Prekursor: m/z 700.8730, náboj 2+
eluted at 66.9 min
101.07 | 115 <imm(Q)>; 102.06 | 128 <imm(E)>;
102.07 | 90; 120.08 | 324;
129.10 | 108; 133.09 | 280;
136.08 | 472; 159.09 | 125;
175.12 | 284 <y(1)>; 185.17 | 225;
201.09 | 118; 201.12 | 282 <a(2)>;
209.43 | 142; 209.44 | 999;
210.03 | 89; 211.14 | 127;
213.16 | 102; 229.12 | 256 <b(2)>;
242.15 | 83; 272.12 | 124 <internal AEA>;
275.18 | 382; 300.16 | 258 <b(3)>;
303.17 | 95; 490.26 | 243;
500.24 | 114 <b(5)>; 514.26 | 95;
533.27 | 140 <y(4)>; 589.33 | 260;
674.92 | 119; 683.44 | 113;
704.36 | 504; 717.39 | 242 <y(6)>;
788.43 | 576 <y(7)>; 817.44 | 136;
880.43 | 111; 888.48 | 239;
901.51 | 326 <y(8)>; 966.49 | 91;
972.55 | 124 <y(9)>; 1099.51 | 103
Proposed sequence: DLAEAIAALTEQR
How sure: 0.99
PTMs: none; Molecular formula: C59H101N17O22; Bonds covered: 8 of 12; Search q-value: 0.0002; Source protein: dTDP-4-dehydrorhamnose reductase (rfbD, P72621); Position in protein: 177-189; Species: Synechocystis sp.; Neutral mass: 1399.731 Da; Order not fixed by the main ion series: D1-L2, A8-L9, T10-Q12
Probable second peptide in the scan: VLLQEFDQLEALDVSLDR [z=3] - 213.16 b(2), 490.26 y(4), 589.33 y(5), 704.36 y(6), 817.44 y(7), 888.48 y(8)

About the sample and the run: The analysed material came from Synechocystis sp. PCC 6803 substr. GT-I. Digestion of the proteins employed trypsin. How were the spectra acquired? On Q Exactive HF, using HCD.